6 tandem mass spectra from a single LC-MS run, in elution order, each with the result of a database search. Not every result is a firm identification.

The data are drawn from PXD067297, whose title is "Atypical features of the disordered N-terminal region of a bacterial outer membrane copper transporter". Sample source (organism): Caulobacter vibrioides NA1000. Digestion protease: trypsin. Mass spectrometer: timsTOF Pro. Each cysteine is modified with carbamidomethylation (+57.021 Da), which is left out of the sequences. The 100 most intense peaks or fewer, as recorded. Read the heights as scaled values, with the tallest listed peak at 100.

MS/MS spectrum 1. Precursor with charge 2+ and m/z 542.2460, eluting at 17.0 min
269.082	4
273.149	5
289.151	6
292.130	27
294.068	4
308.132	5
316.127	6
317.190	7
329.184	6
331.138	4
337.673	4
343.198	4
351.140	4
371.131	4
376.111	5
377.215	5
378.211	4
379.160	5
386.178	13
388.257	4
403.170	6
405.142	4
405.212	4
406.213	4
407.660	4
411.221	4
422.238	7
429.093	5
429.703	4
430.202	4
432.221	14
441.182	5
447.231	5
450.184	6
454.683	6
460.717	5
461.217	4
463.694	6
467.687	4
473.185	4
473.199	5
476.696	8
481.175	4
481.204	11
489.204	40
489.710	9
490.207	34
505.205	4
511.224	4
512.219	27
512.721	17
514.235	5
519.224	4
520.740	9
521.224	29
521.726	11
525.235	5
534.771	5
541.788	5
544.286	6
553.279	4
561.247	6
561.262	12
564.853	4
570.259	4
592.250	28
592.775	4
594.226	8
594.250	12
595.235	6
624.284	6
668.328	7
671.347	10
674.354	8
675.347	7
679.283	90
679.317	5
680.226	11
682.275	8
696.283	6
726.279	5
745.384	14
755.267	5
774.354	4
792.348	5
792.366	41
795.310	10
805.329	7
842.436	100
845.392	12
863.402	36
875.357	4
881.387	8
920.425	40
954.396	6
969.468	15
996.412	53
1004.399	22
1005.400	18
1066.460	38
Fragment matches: 432.22 -> y4 | 592.25 -> y5 | 679.28 -> y6 | 792.37 -> y7 | 863.40 -> y8 | 920.43 -> y9 | 460.72 -> y9++ | 292.13 -> b3 | 405.21 -> b4 | 331.14 -> y6-H2O++ | 774.35 -> y7-H2O | 845.39 -> y8-H2O | 329.18 -> internal GALS | 461.22 -> y9++ isotope
Best candidate: YGALSCAEGR [very high]
Explained intensity: 27%
Protein's organism: Caulobacter vibrioides

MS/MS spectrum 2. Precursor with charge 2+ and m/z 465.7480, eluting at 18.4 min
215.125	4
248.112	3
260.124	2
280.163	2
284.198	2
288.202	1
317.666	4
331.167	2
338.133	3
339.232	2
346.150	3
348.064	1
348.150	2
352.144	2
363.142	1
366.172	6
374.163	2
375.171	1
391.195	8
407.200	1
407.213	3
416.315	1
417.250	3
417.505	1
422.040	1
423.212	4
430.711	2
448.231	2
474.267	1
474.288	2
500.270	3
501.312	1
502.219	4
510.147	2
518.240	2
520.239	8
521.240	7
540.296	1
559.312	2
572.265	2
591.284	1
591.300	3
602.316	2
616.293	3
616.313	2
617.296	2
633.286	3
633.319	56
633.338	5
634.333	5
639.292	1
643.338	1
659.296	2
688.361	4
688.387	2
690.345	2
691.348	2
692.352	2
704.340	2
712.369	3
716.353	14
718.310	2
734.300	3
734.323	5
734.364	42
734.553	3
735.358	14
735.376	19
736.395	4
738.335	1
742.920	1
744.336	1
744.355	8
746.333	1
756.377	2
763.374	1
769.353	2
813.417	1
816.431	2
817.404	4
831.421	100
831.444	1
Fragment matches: 391.20 -> y3 | 520.24 -> y4 | 633.32 -> y5 | 734.36 -> y6 | 831.42 -> y7 | 540.30 -> b5 | 756.38 -> b7 | 374.16 -> y3-NH3 | 502.22 -> y4-H2O | 616.29 -> y5-NH3 | 716.35 -> y6-H2O | 813.42 -> y7-H2O | 407.21 -> y7-H2O++ | 280.16 -> b3-H2O | 617.30 -> y5-NH3 isotope
Best candidate: VPTLESER [very high]
Explained intensity: 57%
Protein's organism: Caulobacter vibrioides

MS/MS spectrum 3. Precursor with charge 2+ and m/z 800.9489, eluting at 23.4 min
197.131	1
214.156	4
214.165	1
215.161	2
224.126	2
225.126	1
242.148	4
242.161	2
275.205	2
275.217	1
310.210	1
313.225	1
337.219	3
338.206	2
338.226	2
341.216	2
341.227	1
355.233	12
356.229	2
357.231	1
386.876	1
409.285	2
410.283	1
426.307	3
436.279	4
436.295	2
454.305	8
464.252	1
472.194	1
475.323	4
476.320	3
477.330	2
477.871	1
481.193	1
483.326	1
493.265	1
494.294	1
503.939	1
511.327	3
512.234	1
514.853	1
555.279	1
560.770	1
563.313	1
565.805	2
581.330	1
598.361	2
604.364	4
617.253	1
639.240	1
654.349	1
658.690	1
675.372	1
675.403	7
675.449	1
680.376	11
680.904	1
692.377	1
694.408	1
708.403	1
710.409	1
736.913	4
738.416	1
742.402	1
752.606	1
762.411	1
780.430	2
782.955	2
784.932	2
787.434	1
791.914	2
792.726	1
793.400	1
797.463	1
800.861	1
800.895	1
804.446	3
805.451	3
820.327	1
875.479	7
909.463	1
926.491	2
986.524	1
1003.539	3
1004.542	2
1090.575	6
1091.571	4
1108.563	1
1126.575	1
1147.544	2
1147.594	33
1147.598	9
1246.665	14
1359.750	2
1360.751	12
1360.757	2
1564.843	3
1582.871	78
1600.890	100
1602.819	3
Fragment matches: 275.21 -> y2 | 475.32 -> y4 | 604.36 -> y5 | 675.40 -> y6 | 804.45 -> y7 | 875.48 -> y8 | 1003.54 -> y9 | 1090.58 -> y10 | 1147.59 -> y11 | 1246.67 -> y12 | 1359.75 -> y13 | 680.38 -> y13++ | 736.91 -> y14++ | 242.15 -> b2 | 355.23 -> b3 | 454.31 -> b4 | 511.33 -> b5 | 598.36 -> b6 | 797.46 -> b8 | 926.49 -> b9 | 1126.58 -> b11 | 986.52 -> y9-NH3 | 493.27 -> y9-H2O++ | 225.13 -> b2-NH3 | 337.22 -> b3-H2O | 338.21 -> b3-NH3 | 436.30 -> b4-H2O | 494.29 -> b5-NH3 | 581.33 -> b6-NH3 | 708.40 -> b7-H2O | 780.43 -> b8-NH3 | 909.46 -> b9-NH3 | 1108.56 -> b11-H2O | 214.16 -> a2 | 426.31 -> a4 | 483.33 -> a5 | 1600.89 -> precursor | 805.45 -> y7 isotope | 1004.54 -> y9 isotope | 1091.57 -> y10 isotope | 1360.76 -> y13 isotope
Best candidate: QILVGSQAEAESIKK [low] / QIIVGSQAEAESIKK [low]
I/L variants: identical fragment masses.

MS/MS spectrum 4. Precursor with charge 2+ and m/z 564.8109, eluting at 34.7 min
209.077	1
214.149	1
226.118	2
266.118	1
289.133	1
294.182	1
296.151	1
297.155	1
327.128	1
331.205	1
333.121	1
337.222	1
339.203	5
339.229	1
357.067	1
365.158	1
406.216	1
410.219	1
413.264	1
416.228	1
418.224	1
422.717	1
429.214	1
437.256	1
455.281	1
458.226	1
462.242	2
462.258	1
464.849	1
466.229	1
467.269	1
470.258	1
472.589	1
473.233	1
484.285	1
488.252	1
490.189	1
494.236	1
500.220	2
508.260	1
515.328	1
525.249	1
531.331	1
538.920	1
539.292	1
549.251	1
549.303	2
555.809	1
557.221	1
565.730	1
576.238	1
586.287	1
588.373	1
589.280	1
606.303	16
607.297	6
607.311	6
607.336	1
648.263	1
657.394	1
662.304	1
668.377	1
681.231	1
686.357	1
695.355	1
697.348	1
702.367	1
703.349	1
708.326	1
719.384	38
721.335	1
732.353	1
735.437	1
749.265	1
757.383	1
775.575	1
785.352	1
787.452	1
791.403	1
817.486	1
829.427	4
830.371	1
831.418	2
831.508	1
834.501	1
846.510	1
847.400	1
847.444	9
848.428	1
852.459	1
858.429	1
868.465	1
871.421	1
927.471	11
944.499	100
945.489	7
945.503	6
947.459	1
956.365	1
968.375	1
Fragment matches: 331.21 -> y3 | 462.24 -> y4 | 606.30 -> y6 | 719.38 -> y7 | 847.44 -> y8 | 944.50 -> y9 | 589.28 -> y6-NH3 | 702.37 -> y7-NH3 | 829.43 -> y8-H2O | 927.47 -> y9-NH3 | 555.81 -> precursor-H2O++ | 226.12 -> internal PQ | 339.20 -> internal IPQ | 607.31 -> y6 isotope | 945.50 -> y9 isotope
Best candidate: AIPQIGSMVGR [very high]
Explained intensity: 73%
Protein's organism: Caulobacter vibrioides

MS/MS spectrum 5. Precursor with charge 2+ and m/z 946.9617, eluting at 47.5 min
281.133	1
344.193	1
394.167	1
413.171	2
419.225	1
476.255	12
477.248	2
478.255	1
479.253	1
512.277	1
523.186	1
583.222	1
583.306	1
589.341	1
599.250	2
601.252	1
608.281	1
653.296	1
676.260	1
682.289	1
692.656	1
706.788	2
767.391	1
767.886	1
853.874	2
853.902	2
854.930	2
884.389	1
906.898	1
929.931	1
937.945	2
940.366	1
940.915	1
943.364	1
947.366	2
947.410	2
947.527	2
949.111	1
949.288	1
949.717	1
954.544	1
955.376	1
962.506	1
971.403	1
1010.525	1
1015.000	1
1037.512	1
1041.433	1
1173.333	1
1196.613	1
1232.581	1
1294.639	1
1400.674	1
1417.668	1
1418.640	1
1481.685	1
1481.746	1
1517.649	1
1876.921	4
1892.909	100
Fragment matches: 476.26 -> y4 | 589.34 -> y5 | 853.90 -> y16++ | 599.25 -> b5 | 884.39 -> b8 | 971.40 -> b9 | 1417.67 -> b13 | 937.95 -> precursor-H2O++ | 1892.91 -> precursor
Best candidate: WPEGEVADSSFVIPTMK [low]

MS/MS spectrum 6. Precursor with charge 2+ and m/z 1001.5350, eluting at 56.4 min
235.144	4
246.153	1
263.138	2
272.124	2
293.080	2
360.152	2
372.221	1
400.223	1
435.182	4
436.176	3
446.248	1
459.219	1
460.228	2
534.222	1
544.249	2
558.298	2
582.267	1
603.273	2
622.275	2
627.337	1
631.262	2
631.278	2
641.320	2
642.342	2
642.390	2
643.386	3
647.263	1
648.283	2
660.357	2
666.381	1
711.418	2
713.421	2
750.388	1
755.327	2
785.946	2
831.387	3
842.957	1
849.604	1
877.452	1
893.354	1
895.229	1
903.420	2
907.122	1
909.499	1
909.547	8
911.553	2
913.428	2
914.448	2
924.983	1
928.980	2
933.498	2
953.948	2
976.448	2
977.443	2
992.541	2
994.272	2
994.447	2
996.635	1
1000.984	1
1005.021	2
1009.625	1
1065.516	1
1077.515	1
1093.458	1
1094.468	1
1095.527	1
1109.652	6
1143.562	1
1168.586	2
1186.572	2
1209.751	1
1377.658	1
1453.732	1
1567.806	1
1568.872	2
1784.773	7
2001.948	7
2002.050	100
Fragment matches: 642.39 -> y6 | 713.42 -> y7 | 909.55 -> y9 | 1109.65 -> y11 | 263.14 -> b2 | 435.18 -> b4 | 647.26 -> b6 | 994.45 -> b9 | 976.45 -> b9-H2O | 235.14 -> a2 | 992.54 -> precursor-H2O++ | 2002.05 -> precursor | 977.44 -> b9-H2O isotope
Best candidate: YVGDPDFVTVPVAGLLDPK [high]
Explained intensity: 54%
Protein's organism: Caulobacter vibrioides